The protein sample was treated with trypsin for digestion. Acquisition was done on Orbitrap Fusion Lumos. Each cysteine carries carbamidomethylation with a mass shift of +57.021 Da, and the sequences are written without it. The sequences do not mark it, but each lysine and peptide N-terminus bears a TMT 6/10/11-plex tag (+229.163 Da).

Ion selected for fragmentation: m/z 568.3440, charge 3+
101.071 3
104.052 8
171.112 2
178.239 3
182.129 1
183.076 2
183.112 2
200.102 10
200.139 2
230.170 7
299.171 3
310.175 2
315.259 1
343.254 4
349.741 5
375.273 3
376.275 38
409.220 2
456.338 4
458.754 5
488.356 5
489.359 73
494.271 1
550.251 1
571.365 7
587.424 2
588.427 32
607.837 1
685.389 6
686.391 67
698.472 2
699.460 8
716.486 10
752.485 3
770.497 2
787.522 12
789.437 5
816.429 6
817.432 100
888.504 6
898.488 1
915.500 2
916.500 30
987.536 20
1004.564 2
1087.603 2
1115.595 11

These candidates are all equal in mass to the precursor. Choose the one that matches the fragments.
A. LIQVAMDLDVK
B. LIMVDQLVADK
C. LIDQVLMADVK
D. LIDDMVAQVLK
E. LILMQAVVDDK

D. Ion types: b and y; matched: 3 for A, 3 for B, 4 for C, 13 for D and 3 for E.

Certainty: secure
Assignments: y1 376.28, y2 489.36, y3 588.43, y4 716.49, y5 787.52, b1 343.25, b2 456.34, b3 571.37, b4 686.39, b5 817.43, b6 916.50, b7 987.54, b8 1115.60, y4-H2O 698.47, y4-NH3 699.46, y5-NH3 770.50, b6-H2O 898.49, a1 315.26, a5 789.44, a6 888.50, a8 1087.60, internal VA 171.11, internal AQ 200.10, internal VAQ 299.17, immonium Q 101.07, immonium M 104.05, whole tag 230.17